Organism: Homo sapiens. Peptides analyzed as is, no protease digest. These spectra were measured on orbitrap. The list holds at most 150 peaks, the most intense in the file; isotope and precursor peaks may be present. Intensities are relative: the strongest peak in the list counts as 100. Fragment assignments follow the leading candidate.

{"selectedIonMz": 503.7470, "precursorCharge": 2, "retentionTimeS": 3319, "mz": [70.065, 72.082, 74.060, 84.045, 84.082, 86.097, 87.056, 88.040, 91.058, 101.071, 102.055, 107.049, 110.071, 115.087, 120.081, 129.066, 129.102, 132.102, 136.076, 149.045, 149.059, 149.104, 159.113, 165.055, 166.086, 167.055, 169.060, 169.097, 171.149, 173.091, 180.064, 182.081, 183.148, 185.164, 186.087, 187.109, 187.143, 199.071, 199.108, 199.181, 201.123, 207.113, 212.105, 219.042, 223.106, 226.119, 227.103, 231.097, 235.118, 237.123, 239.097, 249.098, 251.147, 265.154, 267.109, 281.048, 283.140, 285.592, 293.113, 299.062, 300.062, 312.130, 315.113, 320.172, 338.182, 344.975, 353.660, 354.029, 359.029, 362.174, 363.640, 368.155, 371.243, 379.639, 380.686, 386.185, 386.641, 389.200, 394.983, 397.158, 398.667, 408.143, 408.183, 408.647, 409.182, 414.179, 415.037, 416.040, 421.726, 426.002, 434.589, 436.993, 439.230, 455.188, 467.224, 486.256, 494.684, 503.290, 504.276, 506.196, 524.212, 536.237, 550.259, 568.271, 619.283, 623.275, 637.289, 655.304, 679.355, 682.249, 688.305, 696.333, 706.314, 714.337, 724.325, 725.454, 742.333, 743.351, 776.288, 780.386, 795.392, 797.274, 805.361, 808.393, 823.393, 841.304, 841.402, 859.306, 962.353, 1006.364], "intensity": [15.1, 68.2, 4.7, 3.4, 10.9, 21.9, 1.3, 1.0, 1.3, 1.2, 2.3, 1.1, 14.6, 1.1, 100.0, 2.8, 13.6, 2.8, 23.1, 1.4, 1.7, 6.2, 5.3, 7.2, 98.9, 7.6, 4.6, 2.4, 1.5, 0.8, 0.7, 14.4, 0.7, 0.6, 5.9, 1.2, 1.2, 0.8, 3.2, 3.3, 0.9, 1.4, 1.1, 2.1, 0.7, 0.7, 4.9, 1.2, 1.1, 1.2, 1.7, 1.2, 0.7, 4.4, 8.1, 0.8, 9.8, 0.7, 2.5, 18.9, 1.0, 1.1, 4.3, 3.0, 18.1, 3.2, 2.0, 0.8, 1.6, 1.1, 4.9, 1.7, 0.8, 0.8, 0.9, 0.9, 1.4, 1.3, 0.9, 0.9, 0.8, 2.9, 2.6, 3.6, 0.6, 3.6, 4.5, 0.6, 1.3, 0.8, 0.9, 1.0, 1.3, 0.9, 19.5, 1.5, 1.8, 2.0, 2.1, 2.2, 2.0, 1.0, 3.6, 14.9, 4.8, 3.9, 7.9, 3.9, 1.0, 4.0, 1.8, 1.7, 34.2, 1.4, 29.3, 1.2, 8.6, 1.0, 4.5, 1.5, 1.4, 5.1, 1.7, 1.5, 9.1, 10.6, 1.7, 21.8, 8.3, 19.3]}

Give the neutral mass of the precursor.
The expression (m/z − 1.00728) × 2 evaluates to 1005.479 Da.

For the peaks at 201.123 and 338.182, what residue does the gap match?
The spacing of 137.059 matches histidine (H), whose residue mass is 137.059.

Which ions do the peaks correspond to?
| m/z | ion |
|---|---|
| 72.082 | Imm-V |
| 74.060 | Imm-T |
| 84.045 | Imm-E-H2O |
| 86.097 | Imm-L/I |
| 102.055 | Imm-E |
| 110.071 | Imm-H |
| 120.081 | Imm-F |
| 159.113 | int(SV-CO) |
| 166.086 | y1 |
| 169.097 | int(SV-H2O) |
| 187.109 | int(SV) |
| 201.123 | b2 |
| 231.097 | int(ET) |
| 249.098 | int(HE-H2O) |
| 251.147 | int(LH) |
| 265.154 | y2 |
| 267.109 | int(HE) |
| 320.172 | b3-H2O |
| 338.182 | b3 |
| 368.155 | int(HET) |
| 439.230 | a4 |
| 455.188 | int(HETS) |
| 467.224 | b4 |
| 550.259 | b5-H2O |
| 568.271 | b5 |
| 637.289 | b6-H2O |
| 655.304 | b6 |
| 714.337 | a7 |
| 724.325 | b7-H2O |
| 742.333 | b7 |
| 823.393 | b8-H2O |
| 841.402 | b8 |

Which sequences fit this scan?
- SLHETSSVF (99%)

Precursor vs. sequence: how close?
Computed m/z 503.7456, giving +2.7 ppm error.

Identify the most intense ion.
m/z: 120.081 | Ion: Imm-F | Description: the immonium ion of phenylalanine

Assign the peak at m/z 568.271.
The annotation at m/z 568.271 is b5, which stands for the first 5 residues (SLHET), charge 1+.